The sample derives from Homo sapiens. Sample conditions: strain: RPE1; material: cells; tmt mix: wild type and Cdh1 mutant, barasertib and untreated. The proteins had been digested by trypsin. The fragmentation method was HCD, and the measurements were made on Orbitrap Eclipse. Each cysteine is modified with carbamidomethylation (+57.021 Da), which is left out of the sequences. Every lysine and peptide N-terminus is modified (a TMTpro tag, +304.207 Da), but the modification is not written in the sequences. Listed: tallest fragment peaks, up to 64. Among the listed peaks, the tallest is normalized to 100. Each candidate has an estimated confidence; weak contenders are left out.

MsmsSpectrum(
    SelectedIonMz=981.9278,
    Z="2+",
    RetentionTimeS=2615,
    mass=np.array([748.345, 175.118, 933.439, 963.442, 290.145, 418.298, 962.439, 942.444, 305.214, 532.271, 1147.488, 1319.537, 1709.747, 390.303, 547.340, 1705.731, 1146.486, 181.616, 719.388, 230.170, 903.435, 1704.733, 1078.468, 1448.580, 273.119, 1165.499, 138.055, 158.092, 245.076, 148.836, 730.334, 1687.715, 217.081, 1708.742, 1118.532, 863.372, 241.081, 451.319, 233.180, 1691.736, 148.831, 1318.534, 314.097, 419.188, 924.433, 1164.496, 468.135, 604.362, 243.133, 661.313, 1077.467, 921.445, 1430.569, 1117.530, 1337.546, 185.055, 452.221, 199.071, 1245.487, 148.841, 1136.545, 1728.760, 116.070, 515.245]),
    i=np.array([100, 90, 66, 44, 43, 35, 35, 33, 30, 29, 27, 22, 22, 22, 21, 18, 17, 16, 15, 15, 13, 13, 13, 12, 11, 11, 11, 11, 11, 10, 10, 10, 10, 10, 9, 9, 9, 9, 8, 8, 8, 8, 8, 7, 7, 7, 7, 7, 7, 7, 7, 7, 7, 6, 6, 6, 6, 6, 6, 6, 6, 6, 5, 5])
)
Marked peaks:
y1-17	158.092
y1	175.118
internal SE-18	199.071
internal SE	217.081
internal EL	243.133
internal ED	245.076
y2-17	273.119
y2	290.145
cleaved tag	305.214
a1	390.303
b1	418.298
y3	419.188
y4-17	515.245
y4	532.271
b2	547.340
b3	604.362
y5	661.313
b4	719.388
y6-18	730.334
y6	748.345
y7	863.372
b6-98	903.435
y8	962.439
y9	1077.467
b8-98	1117.530
y10-98	1146.486
y12-98	1318.534
Suggested sequence: LEGDS[+79.9663]DVDSELEDR, very high, 99%
Calculated monoisotopic mass: 1961.8428 Da | Share of listed intensity explained: 54% | Cleavages seen: 13 of 13 | Organism: Homo sapiens | Neutral mass: 1961.841 Da